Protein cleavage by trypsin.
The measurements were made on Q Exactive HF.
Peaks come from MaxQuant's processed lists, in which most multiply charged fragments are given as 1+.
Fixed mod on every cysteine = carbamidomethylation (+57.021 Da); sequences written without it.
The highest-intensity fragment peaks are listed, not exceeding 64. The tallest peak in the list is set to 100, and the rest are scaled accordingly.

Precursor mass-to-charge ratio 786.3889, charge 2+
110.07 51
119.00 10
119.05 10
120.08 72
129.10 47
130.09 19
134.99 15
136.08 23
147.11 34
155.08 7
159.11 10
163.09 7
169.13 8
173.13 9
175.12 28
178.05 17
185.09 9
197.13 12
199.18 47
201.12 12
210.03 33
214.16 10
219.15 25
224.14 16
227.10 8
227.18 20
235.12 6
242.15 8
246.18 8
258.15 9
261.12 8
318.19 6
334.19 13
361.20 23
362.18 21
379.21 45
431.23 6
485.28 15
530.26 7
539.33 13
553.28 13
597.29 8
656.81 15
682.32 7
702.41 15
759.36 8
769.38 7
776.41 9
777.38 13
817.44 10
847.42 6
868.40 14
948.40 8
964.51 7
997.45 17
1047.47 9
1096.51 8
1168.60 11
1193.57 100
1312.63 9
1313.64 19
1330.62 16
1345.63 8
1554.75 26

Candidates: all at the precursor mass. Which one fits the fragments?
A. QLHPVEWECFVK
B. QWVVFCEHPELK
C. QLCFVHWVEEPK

Which one? A, QLHPVEWECFVK.

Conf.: 99%
Peaks accounted for: imm(H) 110.07 | imm(F) 120.08 | y(1)-H2O 129.10 | y(1)-NH3 130.09 | y(1) 147.11 | internal PV-CO 169.13 | internal PV 197.13 | a(2) 214.16 | b(2)-H2O 224.14 | internal HP 235.12 | b(2) 242.15 | y(2) 246.18 | internal HPV 334.19 | b(3)-H2O 361.20 | b(3)-NH3 362.18 | b(3) 379.21 | y(4) 553.28 | y(9)^2+ 597.29 | y(10)-H2O^2+ 656.81 | y(5) 682.32 | p-H2O^2+ 777.38 | y(6) 868.40 | y(7) 997.45 | y(8) 1096.51 | y(9) 1193.57 | y(10) 1330.62